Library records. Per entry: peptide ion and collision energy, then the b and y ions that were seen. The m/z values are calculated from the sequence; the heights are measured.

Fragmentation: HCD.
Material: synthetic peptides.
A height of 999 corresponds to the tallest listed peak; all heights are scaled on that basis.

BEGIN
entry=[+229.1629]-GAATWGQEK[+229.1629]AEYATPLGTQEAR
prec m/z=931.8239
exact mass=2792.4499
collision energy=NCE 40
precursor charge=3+
│ mass │ Int. │ label │
│ 175.119 │ 999 │ y(1) │
│ 246.156 │ 819 │ y(2) │
│ 287.192 │ 559 │ b(1) │
│ 358.229 │ 699 │ b(2) │
│ 429.266 │ 629 │ b(3) │
│ 503.257 │ 120 │ y(4) │
│ 530.314 │ 769 │ b(4) │
│ 661.326 │ 230 │ y(6) │
│ 694.390 │ 290 │ b(9)++ │
│ 716.393 │ 230 │ b(5) │
│ 729.909 │ 230 │ b(10)++ │
│ 773.414 │ 230 │ b(6) │
│ 774.410 │ 230 │ y(7) │
│ 794.430 │ 400 │ b(11)++ │
│ 871.463 │ 819 │ y(8) │
│ 875.962 │ 230 │ b(12)++ │
│ 901.473 │ 539 │ b(7) │
│ 911.480 │ 260 │ b(13)++ │
│ 972.511 │ 220 │ y(9) │
│ 1030.516 │ 330 │ b(8) │
│ 1039.539 │ 110 │ y(17)++ │
│ 1043.548 │ 270 │ y(10) │
│ 1095.583 │ 120 │ b(17)++ │
│ 1206.611 │ 380 │ y(11) │
│ 1335.654 │ 130 │ y(12) │
│ 1406.691 │ 270 │ y(13) │
END

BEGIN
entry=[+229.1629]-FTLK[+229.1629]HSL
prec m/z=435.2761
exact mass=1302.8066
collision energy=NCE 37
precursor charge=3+
│ mass │ Int. │ label │
│ 110.071 │ 579 │ H immonium │
│ 132.102 │ 60 │ y(1) │
│ 219.134 │ 70 │ y(2) │
│ 356.193 │ 30 │ y(3) │
│ 377.239 │ 80 │ b(1) │
│ 474.818 │ 999 │ b(4)++ │
│ 478.286 │ 170 │ b(2) │
│ 543.347 │ 50 │ b(5)++ │
│ 591.370 │ 60 │ b(3) │
END

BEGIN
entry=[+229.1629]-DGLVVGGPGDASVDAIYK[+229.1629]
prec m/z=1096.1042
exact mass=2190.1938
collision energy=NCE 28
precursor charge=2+
│ mass │ Int. │ label │
│ 345.197 │ 70 │ b(1) │
│ 376.276 │ 10 │ y(1) │
│ 515.303 │ 10 │ b(3) │
│ 539.339 │ 20 │ y(2) │
│ 614.371 │ 20 │ b(4) │
│ 713.440 │ 30 │ b(5) │
│ 723.460 │ 30 │ y(4) │
│ 827.482 │ 10 │ b(7) │
│ 1095.625 │ 120 │ y(8) │
│ 1096.584 │ 999 │ b(10) │
│ 1364.726 │ 10 │ y(11) │
│ 1468.748 │ 20 │ b(14) │
│ 1478.769 │ 20 │ y(13) │
│ 1577.837 │ 10 │ y(14) │
│ 1847.011 │ 10 │ y(17) │
END

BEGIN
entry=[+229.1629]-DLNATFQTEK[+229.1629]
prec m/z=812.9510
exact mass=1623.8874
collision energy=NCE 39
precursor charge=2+
│ mass │ Int. │ label │
│ 345.197 │ 999 │ b(1) │
│ 376.276 │ 569 │ y(1) │
│ 458.281 │ 330 │ b(2) │
│ 505.318 │ 240 │ y(2) │
│ 572.324 │ 629 │ b(3) │
│ 606.366 │ 340 │ y(3) │
│ 643.361 │ 380 │ b(4) │
│ 734.425 │ 220 │ y(4) │
│ 744.409 │ 380 │ b(5) │
│ 881.493 │ 280 │ y(5) │
│ 891.477 │ 190 │ b(6) │
│ 982.541 │ 200 │ y(6) │
│ 1019.536 │ 180 │ b(7) │
│ 1053.578 │ 130 │ y(7) │
│ 1120.584 │ 60 │ b(8) │
│ 1167.621 │ 110 │ y(8) │
│ 1249.626 │ 80 │ b(9) │
│ 1280.705 │ 100 │ y(9) │
END

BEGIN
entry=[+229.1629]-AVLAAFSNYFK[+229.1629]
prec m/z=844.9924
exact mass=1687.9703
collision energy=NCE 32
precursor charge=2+
│ mass │ Int. │ label │
│ 301.207 │ 599 │ b(1) │
│ 376.276 │ 480 │ y(1) │
│ 400.276 │ 949 │ b(2) │
│ 513.360 │ 949 │ b(3) │
│ 523.344 │ 380 │ y(2) │
│ 584.397 │ 999 │ b(4) │
│ 655.434 │ 839 │ b(5) │
│ 686.407 │ 340 │ y(3) │
│ 800.450 │ 310 │ y(4) │
│ 802.502 │ 539 │ b(6) │
│ 887.482 │ 849 │ y(5) │
│ 889.534 │ 260 │ b(7) │
│ 1003.577 │ 230 │ b(8) │
│ 1034.551 │ 799 │ y(6) │
│ 1105.588 │ 999 │ y(7) │
│ 1166.641 │ 330 │ b(9) │
│ 1176.625 │ 979 │ y(8) │
│ 1289.709 │ 879 │ y(9) │
│ 1313.709 │ 250 │ b(10) │
│ 1388.778 │ 470 │ y(10) │
END

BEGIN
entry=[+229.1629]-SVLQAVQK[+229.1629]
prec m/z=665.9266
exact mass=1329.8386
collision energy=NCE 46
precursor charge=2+
│ mass │ Int. │ label │
│ 317.202 │ 999 │ b(1) │
│ 376.276 │ 330 │ y(1) │
│ 416.271 │ 739 │ b(2) │
│ 504.334 │ 270 │ y(2) │
│ 529.355 │ 490 │ b(3) │
│ 603.403 │ 130 │ y(3) │
│ 657.413 │ 599 │ b(4) │
│ 674.440 │ 130 │ y(4) │
│ 728.450 │ 280 │ b(5) │
│ 802.498 │ 50 │ y(5) │
│ 827.519 │ 60 │ b(6) │
│ 915.582 │ 30 │ y(6) │
│ 955.577 │ 10 │ b(7) │
END